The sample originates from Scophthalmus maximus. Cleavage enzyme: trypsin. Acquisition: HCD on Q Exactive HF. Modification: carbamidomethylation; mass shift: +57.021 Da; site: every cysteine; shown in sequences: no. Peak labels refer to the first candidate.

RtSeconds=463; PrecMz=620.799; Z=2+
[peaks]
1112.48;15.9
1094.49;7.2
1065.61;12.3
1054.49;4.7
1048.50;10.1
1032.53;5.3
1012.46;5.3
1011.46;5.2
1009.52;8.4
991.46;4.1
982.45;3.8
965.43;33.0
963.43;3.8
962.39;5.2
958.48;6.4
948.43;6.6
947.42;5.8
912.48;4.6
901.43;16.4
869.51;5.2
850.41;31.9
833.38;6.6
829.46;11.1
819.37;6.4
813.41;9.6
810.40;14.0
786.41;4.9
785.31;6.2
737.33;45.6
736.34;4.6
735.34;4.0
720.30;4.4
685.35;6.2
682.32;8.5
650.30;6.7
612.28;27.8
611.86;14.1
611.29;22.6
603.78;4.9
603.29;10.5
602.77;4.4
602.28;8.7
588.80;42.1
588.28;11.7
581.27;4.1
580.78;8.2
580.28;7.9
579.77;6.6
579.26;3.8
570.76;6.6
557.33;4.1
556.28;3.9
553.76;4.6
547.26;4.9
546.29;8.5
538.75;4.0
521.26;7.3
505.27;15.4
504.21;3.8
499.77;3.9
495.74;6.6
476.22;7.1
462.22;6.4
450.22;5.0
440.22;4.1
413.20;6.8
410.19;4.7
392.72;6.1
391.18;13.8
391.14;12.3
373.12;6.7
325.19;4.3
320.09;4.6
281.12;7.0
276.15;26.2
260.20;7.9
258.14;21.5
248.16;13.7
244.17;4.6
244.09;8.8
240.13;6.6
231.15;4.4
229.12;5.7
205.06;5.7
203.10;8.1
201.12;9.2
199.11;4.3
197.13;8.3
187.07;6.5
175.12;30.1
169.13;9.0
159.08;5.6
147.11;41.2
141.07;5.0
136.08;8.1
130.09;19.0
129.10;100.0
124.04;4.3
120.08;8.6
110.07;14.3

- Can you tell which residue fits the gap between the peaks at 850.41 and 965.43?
  It works out to 115.02, which fits aspartate (D) (residue mass 115.03).

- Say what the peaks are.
  147.11 → y1 +K
276.15 → y2 +E
391.18 → y3 +D
462.22 → y4 +A
1112.48 → y9
850.41 → b7
965.43 → b8 +D
1094.49 → b9 +E
129.10 → y1-H2O
130.09 → y1-NH3
258.14 → y2-H2O
901.43 → y8-CH4SO
786.41 → b7-CH4SO
833.38 → b7-NH3
947.42 → b8-H2O
588.80 → prec-CH4SO(2+)
612.28 → prec-NH3(2+)
504.21 → internal-DQM[+15.9949]L
120.08 → imm F
948.43 → b8-H2O+i

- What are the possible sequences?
  KFDQM[+15.9949]LADEK
Confidence in the match: confident

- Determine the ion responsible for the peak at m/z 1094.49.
  m/z 1094.49 represents b9, namely the first 9 residues (KFDQMLADE), charge 1+.

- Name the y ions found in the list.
  y1, y2, y3, y4 and y9.